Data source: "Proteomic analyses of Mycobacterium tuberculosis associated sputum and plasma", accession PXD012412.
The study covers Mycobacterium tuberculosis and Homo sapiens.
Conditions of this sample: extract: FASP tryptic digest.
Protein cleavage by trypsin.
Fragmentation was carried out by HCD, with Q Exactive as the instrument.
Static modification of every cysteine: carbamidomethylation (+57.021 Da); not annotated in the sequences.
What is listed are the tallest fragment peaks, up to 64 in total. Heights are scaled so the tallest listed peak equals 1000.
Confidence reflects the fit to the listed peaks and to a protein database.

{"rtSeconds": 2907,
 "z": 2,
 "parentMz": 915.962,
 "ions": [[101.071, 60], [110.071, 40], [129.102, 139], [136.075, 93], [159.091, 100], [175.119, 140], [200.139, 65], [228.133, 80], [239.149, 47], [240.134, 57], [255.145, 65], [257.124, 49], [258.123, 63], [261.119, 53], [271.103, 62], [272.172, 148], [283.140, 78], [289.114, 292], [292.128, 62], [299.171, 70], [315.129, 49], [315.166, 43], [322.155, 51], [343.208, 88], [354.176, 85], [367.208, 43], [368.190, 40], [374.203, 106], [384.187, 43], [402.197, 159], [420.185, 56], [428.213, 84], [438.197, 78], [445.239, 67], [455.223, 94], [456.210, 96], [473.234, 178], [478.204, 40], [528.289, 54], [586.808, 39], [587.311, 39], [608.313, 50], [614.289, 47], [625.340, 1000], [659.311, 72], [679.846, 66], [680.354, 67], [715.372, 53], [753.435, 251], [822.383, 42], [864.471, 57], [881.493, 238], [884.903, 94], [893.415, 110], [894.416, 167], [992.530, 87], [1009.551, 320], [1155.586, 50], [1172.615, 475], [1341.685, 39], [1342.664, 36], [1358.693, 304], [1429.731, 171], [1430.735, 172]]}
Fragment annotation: 175.12 = y1 +R, 272.17 = y2 +P, 343.21 = y3 +A, 528.29 = y5 +GQ, 625.34 = y6 +P, 753.44 = y7 +K, 881.49 = y8 +Q, 1009.55 = y9 +Q, 1172.62 = y10 +Y, 586.81 = y10++, 1358.69 = y11 +W, 679.85 = y11++, 1429.73 = y12 +A, 715.37 = y12++, 289.11 = b3 +SSN, 402.20 = b4 +L, 473.23 = b5 +A, 659.31 = b6 +W, 822.38 = b7 +Y, 255.15 = y2-NH3, 608.31 = y6-NH3, 864.47 = y8-NH3, 992.53 = y9-NH3, 1155.59 = y10-NH3, 271.10 = b3-H2O, 384.19 = b4-H2O, 455.22 = b5-H2O, 456.21 = b5-NH3, 261.12 = a3, 374.20 = a4, 445.24 = a5, 200.14 = int. NL-CO, 228.13 = int. NL, 257.12 = int. QQ, 258.12 = int. AW, 283.14 = int. PGQ, 292.13 = int. YQ, 299.17 = int. NLA, 315.17 = int. SNL, 354.18 = int. PGQA, 420.19 = int. YQQ, 478.20 = int. WYQ, 101.07 = imm(Q), 136.08 = imm(Y), 159.09 = imm(W), 587.31 = y10++ isotope, 680.35 = y11++ isotope, 1430.74 = y12 isotope
Top candidate: SSNLAWYQQKPGQAPR
How sure: 99%
Calculated mass: 1829.9173 Da
Bonds covered: 12 of 15
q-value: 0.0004
Residues the ladder does not order: S1-N3, G12-Q13